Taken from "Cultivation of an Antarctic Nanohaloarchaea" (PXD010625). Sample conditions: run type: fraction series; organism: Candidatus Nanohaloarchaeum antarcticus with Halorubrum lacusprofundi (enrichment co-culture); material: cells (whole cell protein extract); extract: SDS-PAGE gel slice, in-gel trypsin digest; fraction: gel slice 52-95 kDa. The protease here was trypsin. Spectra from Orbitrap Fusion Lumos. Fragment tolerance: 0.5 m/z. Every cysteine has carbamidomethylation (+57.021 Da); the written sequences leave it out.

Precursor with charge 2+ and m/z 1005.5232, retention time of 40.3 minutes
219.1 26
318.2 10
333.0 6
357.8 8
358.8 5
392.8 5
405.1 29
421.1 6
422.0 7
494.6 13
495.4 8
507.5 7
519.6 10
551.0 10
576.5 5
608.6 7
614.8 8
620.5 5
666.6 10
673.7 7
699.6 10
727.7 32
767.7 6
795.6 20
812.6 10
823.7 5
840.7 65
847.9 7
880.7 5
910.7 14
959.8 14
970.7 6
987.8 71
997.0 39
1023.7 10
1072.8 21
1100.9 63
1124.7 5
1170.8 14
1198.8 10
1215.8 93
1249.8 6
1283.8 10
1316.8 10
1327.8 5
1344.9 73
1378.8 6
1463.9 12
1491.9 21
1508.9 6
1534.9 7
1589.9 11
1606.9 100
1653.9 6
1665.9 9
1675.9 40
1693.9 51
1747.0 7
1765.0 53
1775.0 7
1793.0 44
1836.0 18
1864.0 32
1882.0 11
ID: RLSPCILFIDEFDSVAK (secure)
PTMs: only the fixed ones
Mass error: +1.3 ppm
Bonds covered: 12 of 16
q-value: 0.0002
Observed mass: 2009.032 Da
Residues the ladder does not order: R1-S3, P4-I6
Fragment annotation: b13 = 1606.9, b10 = 1215.8, b11 = 1344.9, b8 = 987.8, b7 = 840.7, b9 = 1100.9, b14 = 1693.9, b15 = 1793.0, b14-H2O = 1675.9, b6 = 727.7, b16 = 1864.0, a9 = 1072.8, b12 = 1491.9, y7 = 795.6, y16-H2O or a16 = 1836.0, y8 = 910.7, a8 = 959.8, y10 = 1170.8, b8^2 = 494.6, a12 = 1463.9, b13-NH3 = 1589.9, y9 = 1023.7, y11 = 1283.8, y6 = 666.6, a7 = 812.6, a6 = 699.6, a11 = 1316.8, b9^2 = 551.0, y5 = 519.6, b10-NH3 = 1198.8, a14 = 1665.9, b15-H2O = 1775.0, b10^2 = 608.6, b14^2 = 847.9, y12-H2O = 1378.8, y14 = 1653.9, b8-NH3 = 970.7, b11-NH3 = 1327.8, b7-NH3 = 823.7